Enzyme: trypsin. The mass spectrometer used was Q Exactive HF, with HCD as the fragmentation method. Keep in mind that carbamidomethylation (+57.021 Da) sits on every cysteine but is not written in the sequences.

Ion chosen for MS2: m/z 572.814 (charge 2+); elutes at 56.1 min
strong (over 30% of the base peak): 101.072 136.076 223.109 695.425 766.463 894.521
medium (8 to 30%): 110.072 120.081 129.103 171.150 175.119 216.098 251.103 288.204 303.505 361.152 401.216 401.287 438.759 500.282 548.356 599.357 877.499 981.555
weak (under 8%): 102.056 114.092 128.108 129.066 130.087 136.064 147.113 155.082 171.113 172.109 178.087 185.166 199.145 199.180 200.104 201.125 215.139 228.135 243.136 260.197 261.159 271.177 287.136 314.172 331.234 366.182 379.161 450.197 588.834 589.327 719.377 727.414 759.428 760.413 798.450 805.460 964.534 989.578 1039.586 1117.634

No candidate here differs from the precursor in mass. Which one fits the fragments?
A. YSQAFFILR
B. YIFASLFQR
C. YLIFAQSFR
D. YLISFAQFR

Choice A, YSQAFFILR.

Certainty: 0.99
Fragment matches: Imm-Q 101.072; Imm-F 120.081; Imm-Y 136.076; internal QA-CO 172.109; y1 175.119; internal QA 200.104; internal SQ 216.098; a2 223.109; b2 251.103; internal FI 261.159; y2-NH3 271.177; internal SQA 287.136; y2 288.204; b3-H2O 361.152; internal AFF 366.182; b3 379.161; y3 401.287; b4 450.197; y4 548.356; y5 695.425; y6 766.463; y7-NH3 877.499; y7 894.521; y8-NH3 964.534; y8 981.555